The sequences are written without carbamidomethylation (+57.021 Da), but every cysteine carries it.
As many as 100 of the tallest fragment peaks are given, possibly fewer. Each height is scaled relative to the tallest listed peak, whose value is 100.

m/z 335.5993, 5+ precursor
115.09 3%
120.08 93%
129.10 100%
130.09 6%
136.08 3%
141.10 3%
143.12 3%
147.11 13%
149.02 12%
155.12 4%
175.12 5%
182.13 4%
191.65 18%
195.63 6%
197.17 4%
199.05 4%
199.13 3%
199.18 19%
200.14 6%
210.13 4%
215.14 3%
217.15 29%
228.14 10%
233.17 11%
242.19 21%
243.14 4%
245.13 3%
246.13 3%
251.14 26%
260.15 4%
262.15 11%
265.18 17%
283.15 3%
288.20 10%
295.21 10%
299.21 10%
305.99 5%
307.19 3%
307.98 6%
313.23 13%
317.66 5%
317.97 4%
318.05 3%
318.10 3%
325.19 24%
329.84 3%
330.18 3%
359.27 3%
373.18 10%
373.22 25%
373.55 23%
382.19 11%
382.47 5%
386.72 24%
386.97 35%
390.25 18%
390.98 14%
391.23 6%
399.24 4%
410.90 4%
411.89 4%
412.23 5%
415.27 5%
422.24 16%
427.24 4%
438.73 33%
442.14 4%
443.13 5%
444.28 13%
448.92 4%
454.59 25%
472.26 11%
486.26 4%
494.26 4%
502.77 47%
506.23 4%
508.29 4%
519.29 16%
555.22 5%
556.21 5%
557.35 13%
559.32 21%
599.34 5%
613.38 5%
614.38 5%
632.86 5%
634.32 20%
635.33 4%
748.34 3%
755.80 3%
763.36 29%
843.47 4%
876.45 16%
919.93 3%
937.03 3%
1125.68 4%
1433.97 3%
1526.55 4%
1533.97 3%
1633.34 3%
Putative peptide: LKAPFLKIEDESRK 0.99
PTMs: none
Elemental formula: C76H128N20O22
Precursor mass error: +5.3 ppm
Order not fixed by the main ion series: L1-K2, S12-R13
Ions assigned: 147.11 = y1 +K | 390.25 = y3 +SR | 195.63 = y3^2 | 519.29 = y4 +E | 260.15 = y4^2 | 634.32 = y5 +D | 317.66 = y5^2 | 763.36 = y6 +E | 382.19 = y6^2 | 876.45 = y7 +I | 438.73 = y7^2 | 502.77 = y8^2 +K | 559.32 = y9^2 +L | 632.86 = y10^2 +F | 422.24 = y10^3 | 454.59 = y11^3 +P | 242.19 = b2 +LK | 313.23 = b3 +A | 557.35 = b5 +PF | 129.10 = y1-18 | 130.09 = y1-17 | 373.22 = y3-17 | 251.14 = y4-18^2 | 373.18 = y6-18^2 | 494.26 = y8-17^2 | 295.21 = b3-18 | 200.14 = int(KA) | 215.14 = int(IE-28) | 243.14 = int(IE) | 245.13 = int(PF) | 486.26 = int(KIED) | 120.08 = imm. F

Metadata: Sample from Homo sapiens. Proteins were cut into peptides with trypsin. The technique used to fragment the peptides was HCD.